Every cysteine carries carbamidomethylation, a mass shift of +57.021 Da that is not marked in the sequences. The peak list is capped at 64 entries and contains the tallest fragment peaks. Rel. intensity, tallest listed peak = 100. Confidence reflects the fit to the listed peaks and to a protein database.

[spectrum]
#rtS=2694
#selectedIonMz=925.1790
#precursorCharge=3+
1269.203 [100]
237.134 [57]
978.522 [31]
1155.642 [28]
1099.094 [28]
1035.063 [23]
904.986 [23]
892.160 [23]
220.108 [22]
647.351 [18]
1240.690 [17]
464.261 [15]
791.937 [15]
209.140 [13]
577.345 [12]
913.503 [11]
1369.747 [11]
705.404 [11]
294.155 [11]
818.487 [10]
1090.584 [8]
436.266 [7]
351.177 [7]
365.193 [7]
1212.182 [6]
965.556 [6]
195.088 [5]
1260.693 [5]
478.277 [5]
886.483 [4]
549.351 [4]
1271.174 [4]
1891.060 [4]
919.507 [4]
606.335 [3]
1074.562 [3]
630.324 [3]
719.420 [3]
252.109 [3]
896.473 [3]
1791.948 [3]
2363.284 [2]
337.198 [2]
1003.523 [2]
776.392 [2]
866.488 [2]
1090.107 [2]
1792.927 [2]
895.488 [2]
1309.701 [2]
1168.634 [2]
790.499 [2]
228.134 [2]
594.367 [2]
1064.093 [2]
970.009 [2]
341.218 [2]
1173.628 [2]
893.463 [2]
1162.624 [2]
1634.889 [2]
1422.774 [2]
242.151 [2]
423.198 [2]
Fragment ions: y(5) (647.351) | y(6) +E (776.392) | y(8) +NI (1003.523) | y(9) +A (1074.562) | y(10) +V (1173.628) | y(12) +PV (1369.747) | y(14)^2 +GR (791.937) | y(16)^2 +PE (904.986) | y(17)^2 +F (978.522) | y(18)^2 +I (1035.063) | y(19)^2 +Q (1099.094) | y(20)^2 +L (1155.642) | y(21)^2 +L (1212.182) | y(22)^2 +G (1240.690) | y(23)^2 +G (1269.203) | y(24)^3 +H (892.160) | b(2) +VH (237.134) | b(3) +G (294.155) | b(4) +G (351.177) | b(5) +L (464.261) | b(6) +L (577.345) | b(7) +Q (705.404) | b(8) +I (818.487) | b(9) +F (965.556) | b(20)^2 (1064.093) | y(5)-NH3 (630.324) | y(16)-NH3 (1791.948) | y(16)-NH3^2 (896.473) | y(17)-NH3^2 (970.009) | y(19)-NH3^2 (1090.584) | y(23)-NH3^2 (1260.693) | a(2) (209.140) | a(5) (436.266) | a(6) (549.351) | a(8) (790.499) | precursor-NH3^3 (919.507) | int HG (195.088) | int NI (228.134) | int LQ (242.151) | int HGG (252.109) | int GGLL (341.218) | int HGGL (365.193)
Suggested sequence: VHGGLLQIFPEGRPVVANIEPLFDR (very high, 99%)
PTMs: none | Molecular formula: C128H201N35O34 | Share of listed intensity explained: 87% | Bonds covered: 16 of 24 | Protein: Prolyl hydroxylase EGLN2 (EGLN2, Q96KS0) | Precursor neutral mass: 2772.515 Da

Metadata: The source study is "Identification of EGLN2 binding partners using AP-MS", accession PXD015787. The sample originates from Homo sapiens. The sample: material: cell lysate GST pull-down; extract: GST affinity purification, tryptic peptides. Protease: trypsin. The spectra come from Q Exactive, and fragmentation was by HCD.